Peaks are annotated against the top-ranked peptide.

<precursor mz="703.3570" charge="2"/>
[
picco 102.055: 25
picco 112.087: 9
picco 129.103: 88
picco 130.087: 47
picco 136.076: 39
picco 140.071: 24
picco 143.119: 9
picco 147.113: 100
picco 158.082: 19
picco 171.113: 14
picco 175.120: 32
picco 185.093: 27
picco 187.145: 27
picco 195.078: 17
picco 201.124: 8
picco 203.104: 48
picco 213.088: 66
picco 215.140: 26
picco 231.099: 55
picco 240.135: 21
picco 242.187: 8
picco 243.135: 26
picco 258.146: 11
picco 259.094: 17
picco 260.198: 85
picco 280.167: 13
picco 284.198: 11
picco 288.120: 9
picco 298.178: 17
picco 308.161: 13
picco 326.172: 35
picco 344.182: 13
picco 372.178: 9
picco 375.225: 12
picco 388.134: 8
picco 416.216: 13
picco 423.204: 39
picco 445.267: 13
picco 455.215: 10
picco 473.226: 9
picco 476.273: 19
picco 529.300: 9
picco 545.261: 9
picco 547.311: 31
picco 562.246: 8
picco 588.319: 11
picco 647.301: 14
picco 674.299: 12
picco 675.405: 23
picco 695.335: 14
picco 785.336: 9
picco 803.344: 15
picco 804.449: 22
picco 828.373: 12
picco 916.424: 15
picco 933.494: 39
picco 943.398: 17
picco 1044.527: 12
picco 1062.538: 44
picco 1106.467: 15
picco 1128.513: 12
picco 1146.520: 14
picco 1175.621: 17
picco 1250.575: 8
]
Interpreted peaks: 147.113 is y1 | 260.198 is y2 | 375.225 is y3 | 476.273 is y4 | 547.311 is y5 | 675.405 is y6 | 804.449 is y7 | 933.494 is y8 | 1062.538 is y9 | 1175.621 is y10 | 588.319 is y10^2+ | 231.099 is b2 | 344.182 is b3 | 473.226 is b4 | 1146.520 is b10 | 129.103 is y1-H2O | 130.087 is y1-NH3 | 242.187 is y2-H2O | 529.300 is y5-H2O | 1044.527 is y9-H2O | 213.088 is b2-H2O | 326.172 is b3-H2O | 455.215 is b4-H2O | 1128.513 is b10-H2O | 102.055 is a1 | 203.104 is a2 | 187.145 is int(TL-CO) | 215.140 is int(TL) | 240.135 is int(EK-H2O) | 243.135 is int(LE) | 258.146 is int(EK) | 259.094 is int(EE) | 288.120 is int(ATD) | 372.178 is int(LEE) | 388.134 is int(EEE) | 416.216 is int(KATD)
Ranked matches:
  ETLEEEKATDIK 0.99
Chemical formula: C59H100N14O25
Error: +0.7 ppm
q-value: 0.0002
Residues the ladder does not order: E1-T2

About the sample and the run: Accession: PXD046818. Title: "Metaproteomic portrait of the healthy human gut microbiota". Recorded for this sample: organism: human gut metagenome; material: feces; clinical group: healthy. The protease here was trypsin. Spectra were acquired by HCD fragmentation; the instrument was orbitrap.